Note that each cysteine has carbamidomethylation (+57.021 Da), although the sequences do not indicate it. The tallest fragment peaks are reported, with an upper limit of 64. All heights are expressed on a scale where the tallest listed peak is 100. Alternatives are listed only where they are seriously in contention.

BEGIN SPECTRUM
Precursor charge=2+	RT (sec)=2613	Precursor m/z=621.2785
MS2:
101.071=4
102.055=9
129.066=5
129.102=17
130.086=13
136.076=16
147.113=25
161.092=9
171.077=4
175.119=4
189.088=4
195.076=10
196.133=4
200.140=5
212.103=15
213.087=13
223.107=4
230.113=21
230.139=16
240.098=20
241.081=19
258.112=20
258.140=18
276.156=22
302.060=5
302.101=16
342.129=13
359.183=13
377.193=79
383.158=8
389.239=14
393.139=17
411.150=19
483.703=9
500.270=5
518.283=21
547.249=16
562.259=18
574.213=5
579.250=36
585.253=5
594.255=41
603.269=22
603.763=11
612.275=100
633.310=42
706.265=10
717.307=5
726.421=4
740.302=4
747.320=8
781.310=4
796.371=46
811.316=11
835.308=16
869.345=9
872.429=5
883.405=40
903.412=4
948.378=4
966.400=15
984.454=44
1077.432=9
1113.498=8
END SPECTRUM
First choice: QETSYDELEK
Match probability: 99%
Next best: none close
Mods: none; Intensity explained: 55%; Bonds covered: 9 of 9; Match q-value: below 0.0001; Organism: Liquorilactobacillus hordei
Marked peaks: precursor-H2O++ = 612.275 | y6+ = 796.371 | y8+ = 984.454 | y5+ = 633.310 | y7+ = 883.405 | y1+ = 147.113 | y2+ = 276.156 | y4+ = 518.283 | a2+ = 230.113 | b2+ = 258.112 | b2-H2O+ = 240.098 | b2-NH3+ = 241.081 | y1-H2O+ = 129.102 | b7-H2O+ = 835.308 | imm(Y) = 136.076 | b8+ = 966.400 | y3+ = 389.239 | y1-NH3+ = 130.086 | b3-NH3+ = 342.129 | b6-H2O+ = 706.265 | TS-CO internal = 161.092 | b9-H2O+ = 1077.432 | imm(E) = 102.055 | y9+ = 1113.498 | y4-H2O+ = 500.270 | TS internal = 189.088 | a1+ = 101.071 | TS-H2O internal = 171.077

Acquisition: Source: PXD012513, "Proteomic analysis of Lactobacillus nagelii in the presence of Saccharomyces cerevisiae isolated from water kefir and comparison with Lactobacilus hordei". Label-free proteomics of water kefir lactic acid bacteria (Lactobacillus nagelii and Lactobacillus hordei) grown alone or in co-culture with Saccharomyces cerevisiae, to predict metabolic exchange between bacteria and yeast. Cultures were grown in water kefir medium for 10 h in triplicate; this dataset holds a single-culture L. hordei run. Experimental condition: organism: Liquorilactobacillus hordei; strain: TMW 1.1822; material: whole culture cells; treatment: none (single culture); time: 10 hour; medium: water kefir medium. The digesting enzyme was trypsin. Instrument used: Q Exactive HF. Fragmentation used: HCD.